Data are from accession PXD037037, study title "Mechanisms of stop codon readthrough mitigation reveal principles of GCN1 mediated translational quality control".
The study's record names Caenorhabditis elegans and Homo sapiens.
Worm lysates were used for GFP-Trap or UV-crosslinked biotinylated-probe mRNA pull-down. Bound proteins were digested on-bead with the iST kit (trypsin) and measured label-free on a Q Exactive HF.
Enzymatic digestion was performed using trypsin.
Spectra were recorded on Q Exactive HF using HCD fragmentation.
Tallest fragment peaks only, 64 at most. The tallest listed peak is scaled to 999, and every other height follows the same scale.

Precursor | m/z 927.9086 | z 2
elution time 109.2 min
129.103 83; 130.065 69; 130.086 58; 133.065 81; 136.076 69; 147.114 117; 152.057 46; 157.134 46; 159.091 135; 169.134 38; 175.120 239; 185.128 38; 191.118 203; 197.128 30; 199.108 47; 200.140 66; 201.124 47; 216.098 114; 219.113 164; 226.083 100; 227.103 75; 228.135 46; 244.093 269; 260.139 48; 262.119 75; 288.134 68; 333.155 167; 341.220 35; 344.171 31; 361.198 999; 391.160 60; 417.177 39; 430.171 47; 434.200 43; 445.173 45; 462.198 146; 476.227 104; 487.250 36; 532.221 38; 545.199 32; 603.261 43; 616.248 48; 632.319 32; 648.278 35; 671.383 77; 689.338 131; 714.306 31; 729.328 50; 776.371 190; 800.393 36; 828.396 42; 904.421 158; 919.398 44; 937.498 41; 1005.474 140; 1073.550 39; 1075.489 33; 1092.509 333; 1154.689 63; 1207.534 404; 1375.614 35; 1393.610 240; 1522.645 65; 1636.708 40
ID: AFNEWDSTQSGGVDWR (near certain, 99%)
Modifications: none
Error: +3.1 ppm
Matched intensity: 74%
Bonds covered: 13 of 15
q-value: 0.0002
Source protein: Eukaryotic translation initiation factor 3 subunit D (eif-3.D, P30642)
Organism: Caenorhabditis elegans
Residues the ladder does not order: A1-F2, G12-V13
Interpreted peaks: 159.091 immonium W; 175.120 y1+; 191.118 a2+; 216.098 int(QS); 219.113 b2+; 226.083 int(NE-H2O); 244.093 int(NE); 262.119 int(FN); 333.155 b3+; 344.171 y2-NH3+; 361.198 y2+; 391.160 int(FNE); 430.171 int(NEW); 434.200 a4+; 445.173 b4-NH3+; 462.198 b4+; 476.227 y3+; 545.199 int(NEWD); 632.319 y5+; 648.278 b5+; 689.338 y6+; 776.371 y7+; 904.421 y8+; 919.398 p-NH3++; 1005.474 y9+; 1075.489 y10-NH3+; 1092.509 y10+; 1207.534 y11+; 1375.614 y12-H2O+; 1393.610 y12+; 1522.645 y13+; 1636.708 y14+